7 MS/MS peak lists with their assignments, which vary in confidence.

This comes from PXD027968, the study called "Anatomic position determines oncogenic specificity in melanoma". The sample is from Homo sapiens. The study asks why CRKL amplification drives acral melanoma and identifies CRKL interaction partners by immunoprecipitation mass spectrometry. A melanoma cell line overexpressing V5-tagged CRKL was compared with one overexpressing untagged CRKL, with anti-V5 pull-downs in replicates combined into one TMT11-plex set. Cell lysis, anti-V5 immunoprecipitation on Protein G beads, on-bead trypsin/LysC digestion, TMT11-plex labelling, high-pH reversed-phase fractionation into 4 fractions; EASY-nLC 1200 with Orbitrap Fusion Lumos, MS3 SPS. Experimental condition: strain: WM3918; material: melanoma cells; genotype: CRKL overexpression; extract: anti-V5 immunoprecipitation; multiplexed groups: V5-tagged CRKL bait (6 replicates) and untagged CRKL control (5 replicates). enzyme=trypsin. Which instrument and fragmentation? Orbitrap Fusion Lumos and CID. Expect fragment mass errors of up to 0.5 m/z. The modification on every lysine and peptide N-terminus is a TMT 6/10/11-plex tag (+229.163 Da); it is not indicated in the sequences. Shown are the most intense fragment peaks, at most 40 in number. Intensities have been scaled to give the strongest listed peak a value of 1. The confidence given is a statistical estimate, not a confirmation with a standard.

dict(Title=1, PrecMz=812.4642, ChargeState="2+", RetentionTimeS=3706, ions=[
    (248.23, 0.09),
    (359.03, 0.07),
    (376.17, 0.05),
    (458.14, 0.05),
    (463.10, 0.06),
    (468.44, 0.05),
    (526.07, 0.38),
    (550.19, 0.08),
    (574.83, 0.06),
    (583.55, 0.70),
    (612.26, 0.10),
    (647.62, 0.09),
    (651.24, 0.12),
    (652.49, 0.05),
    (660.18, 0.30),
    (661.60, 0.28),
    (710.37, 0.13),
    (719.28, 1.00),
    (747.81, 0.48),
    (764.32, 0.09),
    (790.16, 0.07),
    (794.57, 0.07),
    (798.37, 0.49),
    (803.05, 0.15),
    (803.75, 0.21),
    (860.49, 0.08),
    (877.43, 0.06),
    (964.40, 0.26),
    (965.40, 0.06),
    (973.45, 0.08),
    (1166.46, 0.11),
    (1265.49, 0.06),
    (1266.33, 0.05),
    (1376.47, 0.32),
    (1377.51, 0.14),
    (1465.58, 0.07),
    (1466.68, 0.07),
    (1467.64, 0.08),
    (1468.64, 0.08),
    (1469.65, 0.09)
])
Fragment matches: {"376.17": "y1 +K", "463.10": "y2 +S", "550.19": "y3 +S", "651.24": "y4 +T", "764.32": "y5 +L", "877.43": "y6 +L", "964.40": "y7 +S", "1166.46": "y9 +SD", "583.55": "y9 2+", "1265.49": "y10 +V", "458.14": "b2 +EV", "660.18": "b4 +SD", "973.45": "b7 +SLL", "574.83": "y9-H2O 2+", "719.28": "a5", "860.49": "y6-NH3 or b6", "803.05": "precursor-H2O 2+", "965.40": "y7 M+1", "1266.33": "y10 M+1"}
Candidate: EVSDSLLTSSK
Certainty: 99%
Other contenders: none found
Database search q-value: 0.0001 | Measured neutral mass: 1622.914 Da

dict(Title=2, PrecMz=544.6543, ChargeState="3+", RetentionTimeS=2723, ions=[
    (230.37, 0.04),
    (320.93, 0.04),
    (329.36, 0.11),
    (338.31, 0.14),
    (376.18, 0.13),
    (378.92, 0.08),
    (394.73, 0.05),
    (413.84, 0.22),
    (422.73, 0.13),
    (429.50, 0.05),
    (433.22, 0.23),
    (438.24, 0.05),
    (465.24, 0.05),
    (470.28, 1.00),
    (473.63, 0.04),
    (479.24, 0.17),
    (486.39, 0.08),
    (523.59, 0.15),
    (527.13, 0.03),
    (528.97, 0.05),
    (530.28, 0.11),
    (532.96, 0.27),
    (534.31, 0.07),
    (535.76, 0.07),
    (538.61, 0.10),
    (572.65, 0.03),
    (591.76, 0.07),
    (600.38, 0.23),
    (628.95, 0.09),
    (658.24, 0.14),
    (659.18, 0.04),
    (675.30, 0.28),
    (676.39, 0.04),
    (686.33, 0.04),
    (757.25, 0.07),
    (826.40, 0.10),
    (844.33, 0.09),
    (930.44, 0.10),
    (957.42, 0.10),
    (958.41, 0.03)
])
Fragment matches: {"376.18": "y1 +K", "433.22": "y2 +G", "675.30": "y4 +QN", "338.31": "y4 2+", "394.73": "y5 2+ +I", "438.24": "y6 2+ +S", "473.63": "y7 2+ +A", "686.33": "b5", "757.25": "b6 +A", "844.33": "b7 +S", "422.73": "b7 2+", "957.42": "b8 +I", "479.24": "b8 2+", "600.38": "b10 2+ +QN", "628.95": "b11 2+ +G", "826.40": "b7-H2O", "413.84": "b7-H2O 2+", "470.28": "b8-H2O 2+", "534.31": "b9-H2O 2+", "530.28": "a4 or y3-NH3", "538.61": "precursor-H2O 3+", "676.39": "y4 M+1", "958.41": "b8 M+1"}
Candidate: ASLGQASIQNGK
Certainty: 99%
Other contenders: none found
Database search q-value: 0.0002 | Measured neutral mass: 1630.941 Da

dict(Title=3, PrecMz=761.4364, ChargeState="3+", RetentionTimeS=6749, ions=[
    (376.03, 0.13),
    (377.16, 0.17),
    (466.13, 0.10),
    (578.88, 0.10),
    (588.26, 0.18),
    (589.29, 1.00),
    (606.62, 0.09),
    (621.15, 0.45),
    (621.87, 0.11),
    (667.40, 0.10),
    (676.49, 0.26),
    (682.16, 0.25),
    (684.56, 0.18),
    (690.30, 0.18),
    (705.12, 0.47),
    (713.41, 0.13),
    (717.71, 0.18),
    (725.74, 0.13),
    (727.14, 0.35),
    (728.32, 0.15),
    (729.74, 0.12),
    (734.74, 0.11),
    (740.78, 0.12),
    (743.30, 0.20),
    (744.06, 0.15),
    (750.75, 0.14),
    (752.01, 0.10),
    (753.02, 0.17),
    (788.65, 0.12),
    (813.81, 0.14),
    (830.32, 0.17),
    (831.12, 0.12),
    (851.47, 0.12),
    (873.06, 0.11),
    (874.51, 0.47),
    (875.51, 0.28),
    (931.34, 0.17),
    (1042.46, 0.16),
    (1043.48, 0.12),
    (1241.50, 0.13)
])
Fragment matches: {"830.32": "y8", "931.34": "y9 +T", "466.13": "y9 2+", "621.15": "y12 2+ +PLV", "705.12": "y14 2+ +PA", "690.30": "b4", "874.51": "b6 +AL", "1042.46": "b8 +PA", "676.49": "b11 2+ +PLV", "727.14": "b12 2+ +T", "743.30": "b5-H2O", "667.40": "b11-H2O 2+", "1043.48": "b8 M+1"}
Candidate: SFLLALPAPLVTPEASAEAR
Certainty: 90%
Other contenders: none found
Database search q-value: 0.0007 | Measured neutral mass: 2281.287 Da

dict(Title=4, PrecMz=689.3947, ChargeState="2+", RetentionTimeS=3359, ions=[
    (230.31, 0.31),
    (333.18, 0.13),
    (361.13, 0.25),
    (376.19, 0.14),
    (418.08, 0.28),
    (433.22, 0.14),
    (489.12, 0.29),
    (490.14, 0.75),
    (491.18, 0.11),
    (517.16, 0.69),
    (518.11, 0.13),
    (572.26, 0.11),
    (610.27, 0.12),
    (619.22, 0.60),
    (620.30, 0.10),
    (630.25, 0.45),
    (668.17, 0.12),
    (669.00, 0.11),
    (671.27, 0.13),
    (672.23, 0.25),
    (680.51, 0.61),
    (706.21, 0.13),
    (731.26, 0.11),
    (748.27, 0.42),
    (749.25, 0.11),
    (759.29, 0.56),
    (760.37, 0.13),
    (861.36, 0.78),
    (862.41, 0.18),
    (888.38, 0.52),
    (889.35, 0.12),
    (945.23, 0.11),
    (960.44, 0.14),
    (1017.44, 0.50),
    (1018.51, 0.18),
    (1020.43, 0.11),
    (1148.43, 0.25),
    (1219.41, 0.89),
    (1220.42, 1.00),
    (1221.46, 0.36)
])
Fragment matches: {"376.19": "y1 +K", "433.22": "y2 +G", "490.14": "y3 +G", "619.22": "y4 +E", "748.27": "y5 +E", "861.36": "y6 +L", "960.44": "y7 +V", "1017.44": "y8 +G", "361.13": "b1 +M", "418.08": "b2 +G", "517.16": "b3 +V", "630.25": "b4 +L", "759.29": "b5 +E", "888.38": "b6 +E", "945.23": "b7 +G", "333.18": "a1", "489.12": "a3", "731.26": "y5-NH3 or a5", "680.51": "precursor-H2O 2+", "491.18": "y3 M+1", "518.11": "b3 M+1", "620.30": "y4 M+1", "749.25": "y5 M+1", "760.37": "b5 M+1", "862.41": "y6 M+1", "889.35": "b6 M+1", "1018.51": "y8 M+1"}
Candidate: MGVLEEGGK
Certainty: 99%
Other contenders: none found
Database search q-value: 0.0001 | Measured neutral mass: 1376.775 Da

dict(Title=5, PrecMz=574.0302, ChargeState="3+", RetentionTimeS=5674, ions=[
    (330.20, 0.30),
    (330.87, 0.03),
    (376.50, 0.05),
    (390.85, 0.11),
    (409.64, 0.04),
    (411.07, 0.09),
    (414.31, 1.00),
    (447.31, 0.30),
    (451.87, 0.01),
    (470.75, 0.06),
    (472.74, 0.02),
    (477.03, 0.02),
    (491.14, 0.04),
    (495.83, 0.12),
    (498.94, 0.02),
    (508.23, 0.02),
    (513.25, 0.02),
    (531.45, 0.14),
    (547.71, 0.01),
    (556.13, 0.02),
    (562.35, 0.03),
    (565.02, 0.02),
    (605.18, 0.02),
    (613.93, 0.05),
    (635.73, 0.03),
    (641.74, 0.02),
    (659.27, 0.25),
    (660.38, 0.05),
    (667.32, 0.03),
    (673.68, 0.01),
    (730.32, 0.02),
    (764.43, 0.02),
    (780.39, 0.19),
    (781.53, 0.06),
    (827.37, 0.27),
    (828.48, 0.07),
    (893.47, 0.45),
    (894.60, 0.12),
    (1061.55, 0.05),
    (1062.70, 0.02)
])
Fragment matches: {"491.14": "y2 +DK", "562.35": "y3 +A", "659.27": "y4 +P", "330.20": "y4 2+", "730.32": "y5 +A", "827.37": "y6 +P", "414.31": "y6 2+", "470.75": "y7 2+ +L", "513.25": "b3 +GLL", "667.32": "b5 +PG", "780.39": "b6 +L", "390.85": "b6 2+", "893.47": "b7 +L", "447.31": "b7 2+", "495.83": "b8 2+ +P", "1061.55": "b9 +A", "531.45": "b9 2+", "660.38": "y4 M+1", "781.53": "b6 M+1", "828.48": "y6 M+1", "894.60": "b7 M+1", "1062.70": "b9 M+1"}
Candidate: GLLPGLLPAPADK
Certainty: 99%
Other contenders: none found
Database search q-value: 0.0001 | Measured neutral mass: 1719.069 Da

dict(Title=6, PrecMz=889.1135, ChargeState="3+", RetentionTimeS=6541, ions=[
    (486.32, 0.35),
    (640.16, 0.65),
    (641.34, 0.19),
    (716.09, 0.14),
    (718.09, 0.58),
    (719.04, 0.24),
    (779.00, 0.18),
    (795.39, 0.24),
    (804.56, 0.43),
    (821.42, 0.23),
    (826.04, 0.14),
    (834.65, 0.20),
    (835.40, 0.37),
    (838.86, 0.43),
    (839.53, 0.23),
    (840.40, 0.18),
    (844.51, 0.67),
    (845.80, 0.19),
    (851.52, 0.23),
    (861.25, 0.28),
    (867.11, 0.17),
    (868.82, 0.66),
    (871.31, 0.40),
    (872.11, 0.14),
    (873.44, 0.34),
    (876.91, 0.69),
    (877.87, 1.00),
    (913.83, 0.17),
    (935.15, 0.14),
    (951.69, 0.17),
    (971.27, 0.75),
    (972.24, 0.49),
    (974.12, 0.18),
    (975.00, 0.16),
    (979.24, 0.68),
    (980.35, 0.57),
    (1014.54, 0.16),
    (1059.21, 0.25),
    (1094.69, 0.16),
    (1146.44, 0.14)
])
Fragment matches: {"718.09": "y7", "971.27": "y10 +PGV", "486.32": "y10 2+", "640.16": "b4", "979.24": "b7 +PLE", "804.56": "b14 2+", "1146.44": "b22 2+", "838.86": "b15-H2O 2+", "795.39": "y17 2+ or b14-H2O 2+", "641.34": "b4 M+1", "719.04": "y7 M+1", "972.24": "y10 M+1"}
Candidate: EPALPLEPDSGGNTSPGVTANGEAR
Certainty: 60%
Other contenders: none found
Measured neutral mass: 2664.319 Da

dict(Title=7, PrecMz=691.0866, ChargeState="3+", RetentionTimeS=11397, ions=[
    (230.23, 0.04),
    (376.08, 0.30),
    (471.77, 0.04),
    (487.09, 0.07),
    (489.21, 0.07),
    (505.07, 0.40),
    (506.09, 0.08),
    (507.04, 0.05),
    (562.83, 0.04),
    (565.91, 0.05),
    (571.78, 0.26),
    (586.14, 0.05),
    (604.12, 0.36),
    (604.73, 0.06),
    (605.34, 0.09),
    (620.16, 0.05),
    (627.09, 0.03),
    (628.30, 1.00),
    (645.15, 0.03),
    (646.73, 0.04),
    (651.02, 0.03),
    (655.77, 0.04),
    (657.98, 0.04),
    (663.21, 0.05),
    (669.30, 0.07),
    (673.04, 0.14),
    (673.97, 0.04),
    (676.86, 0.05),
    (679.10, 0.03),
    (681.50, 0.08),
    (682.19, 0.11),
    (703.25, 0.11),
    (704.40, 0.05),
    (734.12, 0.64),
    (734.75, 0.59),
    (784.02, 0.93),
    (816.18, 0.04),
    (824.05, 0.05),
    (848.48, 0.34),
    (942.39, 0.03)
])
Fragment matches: {"376.08": "y1 +K", "505.07": "y2 +E", "604.12": "y3 +V", "703.25": "y4 +V", "942.39": "b7", "471.77": "b7 2+", "571.78": "b9 2+ +AE", "628.30": "b10 2+ +L", "734.12": "b12 2+ +LV", "784.02": "b13 2+ +V", "848.48": "b14 2+ +E", "487.09": "y2-H2O", "586.14": "y3-H2O", "562.83": "b9-H2O 2+", "506.09": "y2 M+1", "704.40": "y4 M+1"}
Candidate: SILNADVAELLVVEK
Certainty: 90%
Other contenders: none found
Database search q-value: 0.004 | Measured neutral mass: 2070.238 Da